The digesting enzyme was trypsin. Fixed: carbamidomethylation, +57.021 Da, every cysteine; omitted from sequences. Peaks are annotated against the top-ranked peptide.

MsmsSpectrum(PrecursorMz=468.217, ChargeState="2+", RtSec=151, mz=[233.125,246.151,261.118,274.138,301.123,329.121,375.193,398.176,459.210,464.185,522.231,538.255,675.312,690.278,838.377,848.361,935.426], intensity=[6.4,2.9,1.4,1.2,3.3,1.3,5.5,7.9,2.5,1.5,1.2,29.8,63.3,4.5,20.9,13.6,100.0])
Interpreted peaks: y_2 +AR = 246.151, y_3 +E = 375.193, y_4 +Y = 538.255, y_5 +H = 675.312, y_6 +Y = 838.377, b_3 +PYH = 398.176, b_5 +YE = 690.278, y_4-NH3(2+) = 261.118, a_2 = 233.125, precursor-H2O(2+) = 459.210, precursor = 935.426, int. YH = 301.123, int. YHY = 464.185
Shortlist:
#1 PYHYEAR: firm, 99%
Calculated monoisotopic mass: 934.4297 Da
Explained intensity: 94%
Backbone bonds with an ion: 5 of 6
Specificity: one end was not made by the enzyme
Residues the ladder does not order: A6-R7